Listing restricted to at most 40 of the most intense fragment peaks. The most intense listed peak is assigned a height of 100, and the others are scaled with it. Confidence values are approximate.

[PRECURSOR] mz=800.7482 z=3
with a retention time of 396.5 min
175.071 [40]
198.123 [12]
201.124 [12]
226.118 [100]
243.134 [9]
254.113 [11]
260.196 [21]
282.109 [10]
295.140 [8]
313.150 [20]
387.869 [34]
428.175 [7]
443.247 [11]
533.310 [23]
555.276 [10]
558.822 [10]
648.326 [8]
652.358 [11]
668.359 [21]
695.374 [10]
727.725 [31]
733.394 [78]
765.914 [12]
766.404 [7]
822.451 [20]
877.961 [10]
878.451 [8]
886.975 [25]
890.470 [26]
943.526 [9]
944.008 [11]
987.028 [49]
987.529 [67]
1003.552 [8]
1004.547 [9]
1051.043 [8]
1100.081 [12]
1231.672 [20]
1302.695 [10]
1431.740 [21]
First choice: DSPQSLELVEADLLNKDSWIK
Confidence: 99%
Lower-ranked matches: n/a
Modified residues: none
Theoretical neutral mass: 2399.2220 Da
Cleavages seen: 16 of 20
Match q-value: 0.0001
From protein: NAD-dependent epimerase/dehydratase domain-containing protein (TRIADDRAFT_52229, B3RM42)
Neutral mass: 2399.223 Da
Residues whose order the peaks leave open: D1-S2, N15-K16, S18-W19, I20-K21
Explained peaks: 226.118 int. PQ; 733.394 y_19(3+); 987.529 y_17(2+) isotope; 987.028 y_17(2+); 175.071 a_2; 890.470 y_7; 886.975 y_15(2+); 533.310 y_4; 260.196 y_2; 668.359 int. PQSLEL; 1431.740 y_12; 1231.672 y_10; 822.451 y_14(2+); 313.150 int. SPQ; 198.123 int. PQ-CO; 201.124 int. SL; 765.914 y_13(2+); 443.247 int. SLEL; 558.822 y_9(2+); 282.109 b_3-H2O; 1302.695 y_11; 555.276 int. PQSLE; 877.961 y_15-H2O(2+); 1004.547 y_8 isotope; 243.134 int. LE; 943.526 y_16(2+); 1051.043 y_18(2+); 1003.552 y_8; 648.326 y_5; 878.451 y_15-NH3(2+); 295.140 int. SPQ-H2O; 428.175 b_4

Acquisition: The sample material stems from Trichoplax sp. H2. Recorded for this sample: material: whole animals. Cleavage enzyme: trypsin. The instrument in this experiment was Q Exactive; ions were fragmented by HCD.